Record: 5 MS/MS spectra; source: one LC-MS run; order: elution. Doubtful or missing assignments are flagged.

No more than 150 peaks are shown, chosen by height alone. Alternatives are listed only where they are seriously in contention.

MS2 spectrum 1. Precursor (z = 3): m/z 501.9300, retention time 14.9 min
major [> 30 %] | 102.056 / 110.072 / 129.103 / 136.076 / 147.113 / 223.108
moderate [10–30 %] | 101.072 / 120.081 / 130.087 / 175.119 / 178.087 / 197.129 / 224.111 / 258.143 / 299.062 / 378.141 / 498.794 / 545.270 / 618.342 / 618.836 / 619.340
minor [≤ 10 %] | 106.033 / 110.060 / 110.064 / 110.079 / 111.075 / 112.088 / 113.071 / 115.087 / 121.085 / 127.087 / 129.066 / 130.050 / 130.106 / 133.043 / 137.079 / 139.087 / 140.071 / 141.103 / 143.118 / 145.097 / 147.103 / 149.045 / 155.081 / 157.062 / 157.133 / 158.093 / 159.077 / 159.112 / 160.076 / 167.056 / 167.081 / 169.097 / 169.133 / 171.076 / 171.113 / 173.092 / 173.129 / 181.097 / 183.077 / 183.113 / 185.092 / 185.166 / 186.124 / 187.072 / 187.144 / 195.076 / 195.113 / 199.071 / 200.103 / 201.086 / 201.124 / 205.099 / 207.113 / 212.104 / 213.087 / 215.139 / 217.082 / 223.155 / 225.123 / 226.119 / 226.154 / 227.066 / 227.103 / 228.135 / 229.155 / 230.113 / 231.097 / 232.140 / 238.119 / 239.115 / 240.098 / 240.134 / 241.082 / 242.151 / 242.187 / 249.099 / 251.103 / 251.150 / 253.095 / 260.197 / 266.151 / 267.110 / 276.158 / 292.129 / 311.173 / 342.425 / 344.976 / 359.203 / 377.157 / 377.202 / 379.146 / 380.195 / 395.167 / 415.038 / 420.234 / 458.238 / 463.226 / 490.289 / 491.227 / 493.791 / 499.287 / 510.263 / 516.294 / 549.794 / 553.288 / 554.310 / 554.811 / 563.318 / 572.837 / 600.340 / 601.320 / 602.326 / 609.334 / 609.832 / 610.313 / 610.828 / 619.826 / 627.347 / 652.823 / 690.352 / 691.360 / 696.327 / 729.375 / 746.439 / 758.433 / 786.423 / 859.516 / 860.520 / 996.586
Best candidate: SYQEHLKQLTEK
Match probability: 0.99
Taxon: Homo sapiens
Stretches of unproven order: S1-Y2
Matched peaks: y1 +K (147.113) | y2 +E (276.158) | y3 +T (377.202) | y4 +L (490.289) | y5 +Q (618.342) | y6 +K (746.439) | y7 +L (859.516) | y8 +H (996.586) | y8++ (498.794) | y9++ +E (563.318) | y10++ +Q (627.347) | b2 +SY (251.103) | y1-H2O (129.103) | y1-NH3 (130.087) | y2-H2O (258.143) | y5-H2O (600.340) | y5-NH3 (601.320) | y9-H2O++ (554.310) | y10-NH3++ (618.836) | a2 (223.108) | int(QEH-H2O) (377.157) | int(EHL) (380.195) | int(QEH) (395.167) | Imm-Q (101.072) | Imm-E (102.056) | Imm-H (110.072) | Imm-Y (136.076) | Imm-H isotope (111.075) | y1-H2O isotope (130.106) | Imm-Y isotope (137.079) | a2 isotope (224.111) | y9-H2O++ isotope (554.811) | y5-NH3 isotope (602.326) | y10-NH3++ isotope (619.340) | y7 isotope (860.520)

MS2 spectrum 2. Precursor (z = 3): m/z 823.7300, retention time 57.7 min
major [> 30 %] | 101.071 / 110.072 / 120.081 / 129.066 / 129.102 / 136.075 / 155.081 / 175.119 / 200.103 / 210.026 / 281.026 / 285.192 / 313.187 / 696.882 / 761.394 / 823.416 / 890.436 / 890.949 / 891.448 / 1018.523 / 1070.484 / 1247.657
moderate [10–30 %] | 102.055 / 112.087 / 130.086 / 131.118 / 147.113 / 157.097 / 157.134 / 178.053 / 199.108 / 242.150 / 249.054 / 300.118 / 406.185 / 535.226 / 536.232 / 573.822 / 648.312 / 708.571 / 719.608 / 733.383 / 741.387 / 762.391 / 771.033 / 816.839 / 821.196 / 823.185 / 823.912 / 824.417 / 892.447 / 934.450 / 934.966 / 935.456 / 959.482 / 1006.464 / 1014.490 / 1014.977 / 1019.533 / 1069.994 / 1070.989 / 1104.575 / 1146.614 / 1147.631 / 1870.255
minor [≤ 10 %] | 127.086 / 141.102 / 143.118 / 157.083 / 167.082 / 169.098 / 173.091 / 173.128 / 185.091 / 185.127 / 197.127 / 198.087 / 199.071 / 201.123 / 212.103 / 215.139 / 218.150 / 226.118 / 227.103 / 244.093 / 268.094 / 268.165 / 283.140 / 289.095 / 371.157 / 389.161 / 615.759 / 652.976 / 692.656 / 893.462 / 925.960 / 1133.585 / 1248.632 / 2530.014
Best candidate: AGALQ(deam)C(cam)SPSDAYTKKELIEC(cam)AR
Match probability: 0.80
Could also be: AGALQC(cam)SPSDAYTKKELIEC(cam)AR picked at isotope +1, probability 0.15
Taxon: Homo sapiens
Matched peaks for the leading candidate: y1 +R (175.119) | y3 +C(cam)A (406.185) | y4 +E (535.226) | y5 +I (648.312) | y6 +L (761.394) | y7 +E (890.436) | y8 +K (1018.523) | y9 +K (1146.614) | y9++ (573.822) | y10 +T (1247.657) | y12++ +AY (741.387) | y15++ +PSD (890.949) | y16++ +S (934.450) | y17++ +C(cam) (1014.490) | b2 +AG (129.066) | b3 +A (200.103) | b4 +L (313.187) | y3-NH3 (389.161) | y11-H2O++ (696.882) | y16-NH3++ (925.960) | y18-H2O++ (1069.994) | b18-NH3++ (959.482) | a2 (101.071) | a4 (285.192) | int(SP-CO) (157.097) | int(AL-CO) (157.134) | int(SP-H2O) (167.082) | int(SP) (185.091) | int(AL) (185.127) | int(GAL) (242.150) | int(PSD) (300.118) | int(PSDA) (371.157) | Imm-E (102.055) | Imm-R-NH3 (112.087) | Imm-Y (136.075) | y4 isotope (536.232) | y6 isotope (762.391) | y15++ isotope (891.448) | y8 isotope (1019.533)

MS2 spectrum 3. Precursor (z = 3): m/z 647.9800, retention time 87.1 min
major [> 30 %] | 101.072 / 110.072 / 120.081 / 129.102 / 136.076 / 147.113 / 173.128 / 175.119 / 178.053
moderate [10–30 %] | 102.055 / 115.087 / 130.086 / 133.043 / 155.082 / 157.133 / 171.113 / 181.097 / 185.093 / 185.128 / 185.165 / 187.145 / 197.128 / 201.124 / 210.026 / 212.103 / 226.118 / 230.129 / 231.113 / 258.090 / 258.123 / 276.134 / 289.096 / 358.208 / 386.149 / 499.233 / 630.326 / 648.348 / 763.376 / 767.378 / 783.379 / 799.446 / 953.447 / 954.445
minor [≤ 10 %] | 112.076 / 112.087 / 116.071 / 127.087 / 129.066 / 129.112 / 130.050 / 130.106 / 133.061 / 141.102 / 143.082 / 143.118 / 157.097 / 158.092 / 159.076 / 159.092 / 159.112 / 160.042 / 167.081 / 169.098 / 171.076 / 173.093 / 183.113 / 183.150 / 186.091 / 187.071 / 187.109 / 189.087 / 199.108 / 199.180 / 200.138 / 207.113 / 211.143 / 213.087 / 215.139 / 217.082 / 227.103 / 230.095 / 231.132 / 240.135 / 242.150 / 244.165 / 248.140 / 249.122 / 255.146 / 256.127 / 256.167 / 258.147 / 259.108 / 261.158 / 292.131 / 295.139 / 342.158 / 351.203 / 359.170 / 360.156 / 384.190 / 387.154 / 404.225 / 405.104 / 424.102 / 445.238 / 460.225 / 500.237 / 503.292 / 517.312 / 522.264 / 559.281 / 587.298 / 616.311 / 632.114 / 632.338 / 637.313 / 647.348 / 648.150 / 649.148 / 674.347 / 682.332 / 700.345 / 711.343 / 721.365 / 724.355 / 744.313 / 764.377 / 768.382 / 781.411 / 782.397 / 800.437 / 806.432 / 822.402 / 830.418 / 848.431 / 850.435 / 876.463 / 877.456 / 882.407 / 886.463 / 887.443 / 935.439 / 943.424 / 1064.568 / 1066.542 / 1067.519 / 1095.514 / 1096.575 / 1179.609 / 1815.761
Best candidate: QFTPC(cam)QLLADHANSPNK picked at isotope +1
Match probability: 0.85
Taxon: Homo sapiens
Stretches of unproven order: Q1-F2, T3-Q6
Matched peaks: y1 +K (147.113) | y2 +N (261.158) | y3 +P (358.208) | y4 +S (445.238) | y5 +N (559.281) | y6 +A (630.326) | y7 +H (767.378) | y7++ (384.190) | y8 +D (882.407) | y9 +A (953.447) | y10 +L (1066.542) | y11 +L (1179.609) | b2 +QF (276.134) | y1-H2O (129.102) | y1-NH3 (130.086) | y9-H2O (935.439) | b2-H2O (258.123) | b2-NH3 (259.108) | b3-H2O (359.170) | b3-NH3 (360.156) | b6-H2O (744.313) | a1 (101.072) | a2 (248.140) | int(PC(cam)Q) (386.149) | int(PC(cam)QL) (499.233) | Imm-H (110.072) | Imm-F (120.081) | Imm-C(cam) (133.043) | int(PC(cam)Q) isotope (387.154) | int(PC(cam)QL) isotope (500.237) | y7 isotope (768.382) | y9 isotope (954.445)

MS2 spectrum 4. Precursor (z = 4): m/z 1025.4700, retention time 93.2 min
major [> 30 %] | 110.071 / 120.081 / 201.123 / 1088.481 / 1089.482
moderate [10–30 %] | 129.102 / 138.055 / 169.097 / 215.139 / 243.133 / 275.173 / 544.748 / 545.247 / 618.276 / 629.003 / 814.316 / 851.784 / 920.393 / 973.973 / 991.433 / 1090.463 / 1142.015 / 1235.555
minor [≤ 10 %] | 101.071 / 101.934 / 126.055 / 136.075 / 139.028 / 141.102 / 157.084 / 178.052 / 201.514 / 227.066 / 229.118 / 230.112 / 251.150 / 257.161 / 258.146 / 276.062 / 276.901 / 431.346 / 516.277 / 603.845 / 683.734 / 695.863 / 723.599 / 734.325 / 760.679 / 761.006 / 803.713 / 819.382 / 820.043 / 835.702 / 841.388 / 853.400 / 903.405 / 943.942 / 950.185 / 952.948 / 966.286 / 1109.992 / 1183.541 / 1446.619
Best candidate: EILHN(deam)TEKEQHTEDTVKDC(cam)VDIEVFPAGENTEDQK
Match probability: 0.30
Could also be: EILHNTEKEQ(deam)HTEDTVKDC(cam)VDIEVFPAGENTEDQK, probability 0.15; EILHNTEKEQHTEDTVKDC(cam)VDIEVFPAGENTEDQK picked at isotope +1, probability 0.15
Matched peaks for the leading candidate: y2 +QK (275.173) | y6 (734.325) | y8 +GE (920.393) | y9 +A (991.433) | y10 +P (1088.481) | y10++ (544.748) | y11 +F (1235.555) | y11++ (618.276) | b2 +EI (243.133) | b14++ (853.400) | y1-H2O (129.102) | y2-H2O (257.161) | y2-NH3 (258.146) | y13-NH3 (1446.619) | a2 (215.139) | int(PA-CO) (141.102) | int(PA) (169.097) | int(TV) (201.123) | int(DI) (229.118) | int(LH) (251.150) | int(DC(cam)) (276.062) | Imm-Q (101.071) | Imm-H (110.071) | Imm-F (120.081) | y10++ isotope (545.247) | y10 isotope (1089.482)

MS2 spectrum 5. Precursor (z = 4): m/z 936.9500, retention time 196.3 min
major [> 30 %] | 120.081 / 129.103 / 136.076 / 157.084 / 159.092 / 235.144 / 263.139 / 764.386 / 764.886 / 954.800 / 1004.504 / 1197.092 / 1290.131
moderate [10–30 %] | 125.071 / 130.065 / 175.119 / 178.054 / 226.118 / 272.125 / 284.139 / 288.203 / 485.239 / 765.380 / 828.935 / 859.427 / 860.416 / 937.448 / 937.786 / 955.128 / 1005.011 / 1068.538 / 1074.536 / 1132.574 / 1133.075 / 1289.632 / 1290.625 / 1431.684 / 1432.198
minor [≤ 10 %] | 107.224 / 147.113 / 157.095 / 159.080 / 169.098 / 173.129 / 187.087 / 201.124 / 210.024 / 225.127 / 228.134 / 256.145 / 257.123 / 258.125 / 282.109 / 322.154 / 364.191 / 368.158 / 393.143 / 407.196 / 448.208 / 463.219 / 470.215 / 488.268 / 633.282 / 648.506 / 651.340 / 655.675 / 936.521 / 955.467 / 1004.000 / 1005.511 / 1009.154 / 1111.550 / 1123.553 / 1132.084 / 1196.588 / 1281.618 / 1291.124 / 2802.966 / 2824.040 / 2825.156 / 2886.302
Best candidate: YVEAAWYPWWEQQ(deam)GFFKPEYGRPNVSAANPR
Match probability: 0.75
Could also be: YVEAAWYPWWEQQGFFKPEYGRPNVSAANPR picked at isotope +1, probability 0.10
Taxon: Homo sapiens
Matched peaks for the leading candidate: y1 +R (175.119) | y12++ (651.340) | y14++ +PE (764.386) | y18++ (1004.000) | y19++ +Q(deam) (1068.538) | y21++ +EQ (1197.092) | y22+++ +W (860.416) | y24++ +PW (1431.684) | y24+++ (954.800) | y25+++ +Y (1009.154) | b2 +YV (263.139) | b4 +EA (463.219) | y20-H2O++ (1123.553) | y22-NH3++ (1281.618) | a2 (235.144) | a3 (364.191) | int(PW-CO) (256.145) | int(AAN) (257.123) | int(AW) (258.125) | int(EAA) (272.125) | int(PW) (284.139) | int(PWW) (470.215) | int(WYPW) (633.282) | Imm-F (120.081) | Imm-Y (136.076) | Imm-W (159.092) | y14++ isotope (764.886) | y24+++ isotope (955.128) | y24+++ 2nd isotope (955.467)

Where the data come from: In terms of species, the sample is from Homo sapiens. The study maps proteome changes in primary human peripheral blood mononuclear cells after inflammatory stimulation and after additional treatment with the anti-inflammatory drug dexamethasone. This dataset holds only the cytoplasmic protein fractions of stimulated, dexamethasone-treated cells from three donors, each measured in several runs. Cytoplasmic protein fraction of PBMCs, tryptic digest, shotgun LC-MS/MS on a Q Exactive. Conditions of this sample: material: peripheral blood mononuclear cells; treatment: inflammatory stimulation plus dexamethasone; extract: cytoplasmic proteins. The enzyme used for digestion was trypsin. The peptide ions were fragmented by HCD.